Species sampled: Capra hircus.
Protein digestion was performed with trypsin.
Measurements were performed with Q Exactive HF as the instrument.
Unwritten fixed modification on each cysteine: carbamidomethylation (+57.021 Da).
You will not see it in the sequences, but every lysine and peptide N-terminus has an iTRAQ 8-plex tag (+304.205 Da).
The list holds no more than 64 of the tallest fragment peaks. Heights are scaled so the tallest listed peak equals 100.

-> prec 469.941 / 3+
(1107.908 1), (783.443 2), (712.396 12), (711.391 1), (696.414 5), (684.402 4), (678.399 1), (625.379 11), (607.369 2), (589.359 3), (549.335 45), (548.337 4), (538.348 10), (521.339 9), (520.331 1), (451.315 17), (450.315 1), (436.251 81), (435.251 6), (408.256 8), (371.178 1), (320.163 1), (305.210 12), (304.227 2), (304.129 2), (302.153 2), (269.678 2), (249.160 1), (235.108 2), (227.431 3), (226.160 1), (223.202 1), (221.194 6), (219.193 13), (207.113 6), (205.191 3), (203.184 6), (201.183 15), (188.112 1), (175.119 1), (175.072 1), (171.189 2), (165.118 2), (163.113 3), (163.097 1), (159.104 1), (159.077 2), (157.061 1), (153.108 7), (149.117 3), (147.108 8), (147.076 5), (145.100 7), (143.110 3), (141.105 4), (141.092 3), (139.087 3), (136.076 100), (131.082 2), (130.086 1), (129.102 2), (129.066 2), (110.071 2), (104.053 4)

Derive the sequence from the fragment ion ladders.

In neutral form, the 3+ precursor at m/z 469.941 has a mass of 1406.801 Da.

y ions in order from the C-terminus, measured from water plus a proton (19.018):
y1 451.315: +432.297 = K(+304.21)
y2 538.348: +87.033 = S
y3 625.379: +87.031 = S
y4 696.414: +71.035 = A
Last y -> MH+ (whole peptide): 711.39 = a stretch that the mass alone does not identify

The b ions, taken from the N-terminus, build up from a proton (1.007):
b1 436.251: +435.244 = M with the terminal +304.21
b2 549.335: +113.084 = L/I
b3 712.396: +163.061 = Y

This spectrum was matched to MIYASSK, which has a computed mass of 1406.805 Da. Telling L from I takes more than these masses.

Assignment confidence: 0.99
Fragment assignments:
104.053: imm(M)
131.082: internal AS-CO
136.076: imm(Y)
147.076: internal SS-CO
157.061: internal SS-H2O
159.077: internal AS
175.072: internal SS
207.113: internal YA-CO
226.160: y1++
235.108: internal YA
269.678: y2++
305.210: intact tag
408.256: a1+
436.251: b1+
451.315: y1+
521.339: a2+
538.348: y2+
549.335: b2+
607.369: y3-H2O+
625.379: y3+
678.399: y4-H2O+
684.402: a3+
696.414: y4+
712.396: b3+